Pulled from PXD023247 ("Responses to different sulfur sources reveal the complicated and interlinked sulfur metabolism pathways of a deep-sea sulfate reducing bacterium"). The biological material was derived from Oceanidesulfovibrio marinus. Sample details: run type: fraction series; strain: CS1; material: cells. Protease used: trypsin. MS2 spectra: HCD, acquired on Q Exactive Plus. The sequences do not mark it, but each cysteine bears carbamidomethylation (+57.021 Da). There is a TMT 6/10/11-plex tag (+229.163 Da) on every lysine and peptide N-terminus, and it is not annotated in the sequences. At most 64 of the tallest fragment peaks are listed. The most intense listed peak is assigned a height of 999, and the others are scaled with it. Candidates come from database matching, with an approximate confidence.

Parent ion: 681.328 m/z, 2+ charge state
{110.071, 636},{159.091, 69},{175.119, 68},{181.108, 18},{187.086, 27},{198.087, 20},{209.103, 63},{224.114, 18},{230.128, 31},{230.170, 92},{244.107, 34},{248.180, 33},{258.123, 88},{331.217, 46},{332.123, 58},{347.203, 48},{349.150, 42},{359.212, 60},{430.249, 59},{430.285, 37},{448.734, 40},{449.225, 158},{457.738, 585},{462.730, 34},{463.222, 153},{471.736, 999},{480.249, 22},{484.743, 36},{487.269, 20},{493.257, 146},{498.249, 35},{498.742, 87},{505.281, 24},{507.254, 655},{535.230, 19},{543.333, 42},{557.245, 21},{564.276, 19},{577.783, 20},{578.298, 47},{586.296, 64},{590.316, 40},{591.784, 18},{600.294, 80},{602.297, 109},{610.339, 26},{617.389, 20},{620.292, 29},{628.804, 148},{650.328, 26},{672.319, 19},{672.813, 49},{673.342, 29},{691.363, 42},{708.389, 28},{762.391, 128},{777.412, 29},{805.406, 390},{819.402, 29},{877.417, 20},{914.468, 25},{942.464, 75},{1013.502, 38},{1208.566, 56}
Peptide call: TVCTNHAWGS, 99%
Modified residues: only the fixed ones
Formula: C55[13C]4H89N16[15N]O18S
Calculated monoisotopic mass: 1360.6397 Da
Backbone bonds with an ion: 9 of 9
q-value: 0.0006
Observed mass: 1360.641 Da
Order not fixed by the main ion series: none
Interpreted peaks: 349.15 y3 +WGS; 557.25 y5 +HA; 331.22 b1 +T; 430.29 b2 +V; 590.32 b3 +C; 691.36 b4 +T; 805.41 b5 +N; 942.46 b6 +H; 471.74 b6^2; 1013.50 b7 +A; 507.25 b7^2; 600.29 b8^2 +W; 628.80 b9^2 +G; 462.73 b6-18^2; 463.22 b6-17^2; 498.25 b7-18^2; 498.74 b7-17^2; 591.78 b8-17^2; 620.29 b9-17^2; 777.41 a5; 914.47 a6; 672.32 precursor-18^2; 672.81 precursor-17^2; 181.11 int(HA-28); 209.10 int(HA); 230.13 int(AW-28); 244.11 int(WG); 258.12 int(AW); 110.07 immonium H; 159.09 immonium W; 230.17 tag ion